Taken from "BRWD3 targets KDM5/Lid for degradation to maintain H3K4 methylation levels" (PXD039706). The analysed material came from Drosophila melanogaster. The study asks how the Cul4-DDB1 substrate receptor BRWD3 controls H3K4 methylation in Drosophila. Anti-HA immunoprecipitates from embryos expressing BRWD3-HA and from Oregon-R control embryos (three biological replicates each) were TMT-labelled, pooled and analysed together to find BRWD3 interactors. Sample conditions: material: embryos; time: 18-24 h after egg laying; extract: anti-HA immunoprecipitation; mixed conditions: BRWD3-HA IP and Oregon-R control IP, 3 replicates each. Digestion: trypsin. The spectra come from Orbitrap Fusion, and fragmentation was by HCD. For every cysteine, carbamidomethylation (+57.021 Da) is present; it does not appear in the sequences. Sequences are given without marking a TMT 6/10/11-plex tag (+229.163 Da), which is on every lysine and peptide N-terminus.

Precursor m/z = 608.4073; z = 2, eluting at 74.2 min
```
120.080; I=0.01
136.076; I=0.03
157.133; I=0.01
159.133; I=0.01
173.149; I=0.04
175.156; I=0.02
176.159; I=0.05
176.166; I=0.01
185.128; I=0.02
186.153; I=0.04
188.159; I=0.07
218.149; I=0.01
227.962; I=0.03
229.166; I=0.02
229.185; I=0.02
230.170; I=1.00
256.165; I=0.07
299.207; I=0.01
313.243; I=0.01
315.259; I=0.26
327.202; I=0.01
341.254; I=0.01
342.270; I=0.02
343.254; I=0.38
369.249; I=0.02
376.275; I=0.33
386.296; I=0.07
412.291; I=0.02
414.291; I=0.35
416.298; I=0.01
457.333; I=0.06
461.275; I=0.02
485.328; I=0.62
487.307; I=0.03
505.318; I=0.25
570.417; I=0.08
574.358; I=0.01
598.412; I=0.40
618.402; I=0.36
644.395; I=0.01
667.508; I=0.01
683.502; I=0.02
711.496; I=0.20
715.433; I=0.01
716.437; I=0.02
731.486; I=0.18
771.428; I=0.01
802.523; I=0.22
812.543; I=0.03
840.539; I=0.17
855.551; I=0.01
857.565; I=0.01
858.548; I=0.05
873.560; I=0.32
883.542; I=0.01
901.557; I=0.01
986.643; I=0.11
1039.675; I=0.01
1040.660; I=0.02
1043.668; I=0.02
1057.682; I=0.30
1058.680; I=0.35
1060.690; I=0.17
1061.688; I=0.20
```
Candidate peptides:
  LAAILEK [good, 95%]
Molecular formula: C51[13C]8H104N10[15N]2O14; Theoretical neutral mass: 1214.8004 Da; Precursor error: -0.3 ppm; Share of listed intensity explained: 75%; Cleavages seen: 6 of 6; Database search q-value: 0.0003; Measured neutral mass: 1214.800 Da
Peak labels: 157.133 = internal AI-CO | 185.128 = internal AI | 230.170 = whole tag | 256.165 = internal AAI | 315.259 = a(1) | 343.254 = b(1) | 369.249 = internal AAIL | 376.275 = y(1) | 386.296 = a(2) | 414.291 = b(2) | 457.333 = a(3) | 485.328 = b(3) | 487.307 = y(2)-H2O | 505.318 = y(2) | 570.417 = a(4) | 598.412 = b(4) | 618.402 = y(3) | 683.502 = a(5) | 711.496 = b(5) | 731.486 = y(4) | 802.523 = y(5) | 812.543 = a(6) | 840.539 = b(6) | 855.551 = y(6)-H2O | 873.560 = y(6)